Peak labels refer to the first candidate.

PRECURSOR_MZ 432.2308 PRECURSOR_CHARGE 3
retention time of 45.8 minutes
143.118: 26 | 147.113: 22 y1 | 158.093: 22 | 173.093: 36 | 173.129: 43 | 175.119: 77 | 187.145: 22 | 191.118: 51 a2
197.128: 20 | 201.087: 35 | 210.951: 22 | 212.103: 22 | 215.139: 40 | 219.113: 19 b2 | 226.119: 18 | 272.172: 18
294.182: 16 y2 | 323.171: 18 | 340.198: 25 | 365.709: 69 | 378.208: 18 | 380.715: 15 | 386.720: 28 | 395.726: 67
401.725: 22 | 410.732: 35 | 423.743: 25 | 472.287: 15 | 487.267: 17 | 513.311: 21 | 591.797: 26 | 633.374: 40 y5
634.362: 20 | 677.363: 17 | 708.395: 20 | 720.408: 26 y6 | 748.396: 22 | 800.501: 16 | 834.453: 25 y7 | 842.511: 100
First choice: FAELNSPNKFK (prob. 99%)
Formula: C60H91N15O17 | Calculated monoisotopic mass: 1293.6717 Da | Precursor error: -0.9 ppm | Matched intensity: 17% | Precursor neutral mass: 1293.671 Da | Stretches of unproven order: F1-A2, E3-L4, P7-K9

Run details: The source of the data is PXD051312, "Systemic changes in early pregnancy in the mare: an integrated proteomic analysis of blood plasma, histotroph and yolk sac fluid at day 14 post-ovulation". This sample is of Equus caballus origin. The proteins were cleaved with trypsin. The peptide ions were fragmented by HCD.